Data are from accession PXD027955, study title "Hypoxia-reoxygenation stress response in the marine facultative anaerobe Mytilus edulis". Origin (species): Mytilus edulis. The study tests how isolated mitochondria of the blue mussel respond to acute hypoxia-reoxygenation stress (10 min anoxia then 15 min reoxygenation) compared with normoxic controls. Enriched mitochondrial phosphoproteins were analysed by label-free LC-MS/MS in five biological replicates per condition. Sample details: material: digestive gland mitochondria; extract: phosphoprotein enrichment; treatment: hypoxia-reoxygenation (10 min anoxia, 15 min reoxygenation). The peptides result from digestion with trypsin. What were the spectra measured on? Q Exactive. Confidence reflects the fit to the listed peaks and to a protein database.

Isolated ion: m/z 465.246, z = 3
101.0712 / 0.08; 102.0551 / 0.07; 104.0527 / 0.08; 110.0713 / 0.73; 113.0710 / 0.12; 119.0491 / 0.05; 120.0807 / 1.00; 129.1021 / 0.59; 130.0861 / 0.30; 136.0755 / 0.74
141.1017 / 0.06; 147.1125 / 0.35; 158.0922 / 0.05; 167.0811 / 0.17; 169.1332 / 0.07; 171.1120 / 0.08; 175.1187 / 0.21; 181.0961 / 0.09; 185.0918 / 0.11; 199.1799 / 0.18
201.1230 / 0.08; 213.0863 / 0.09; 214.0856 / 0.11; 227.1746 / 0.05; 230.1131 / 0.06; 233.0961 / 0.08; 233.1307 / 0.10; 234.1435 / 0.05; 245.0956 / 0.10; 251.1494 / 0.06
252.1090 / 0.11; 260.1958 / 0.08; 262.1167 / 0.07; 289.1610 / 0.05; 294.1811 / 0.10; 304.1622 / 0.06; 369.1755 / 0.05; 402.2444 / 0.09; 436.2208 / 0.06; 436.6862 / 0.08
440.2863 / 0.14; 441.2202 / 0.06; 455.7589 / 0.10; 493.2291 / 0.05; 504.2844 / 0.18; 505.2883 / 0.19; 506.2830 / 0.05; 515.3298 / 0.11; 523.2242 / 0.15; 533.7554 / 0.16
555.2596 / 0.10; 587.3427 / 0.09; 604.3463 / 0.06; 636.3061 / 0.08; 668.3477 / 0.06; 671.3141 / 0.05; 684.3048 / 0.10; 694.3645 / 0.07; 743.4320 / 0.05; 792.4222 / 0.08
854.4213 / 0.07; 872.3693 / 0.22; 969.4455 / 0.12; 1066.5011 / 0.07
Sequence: ILTPDEDKTFSK, confident
Mods: none
Explained intensity: 33%
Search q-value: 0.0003
Protein match: Ras-specific guanine nucleotide-releasing factor RalGPS2,Ras-specific guanine nucleotide-releasing factor RalGPS1 (MEDL_54625, A0A8S3UF23)
Position in protein: 7-18
Taxon: Mytilus edulis
Peak labels: immonium F = 120.0807 | y1-H2O = 129.1021 | y1 = 147.1125 | y1-NH3 = 130.0861 | a2 = 199.1799 | y9(2+) = 533.7554 | y8 = 969.4455 | immonium E = 102.0551 | y9 = 1066.5011 | y7 = 854.4213 | y2 = 234.1435 | b2 = 227.1746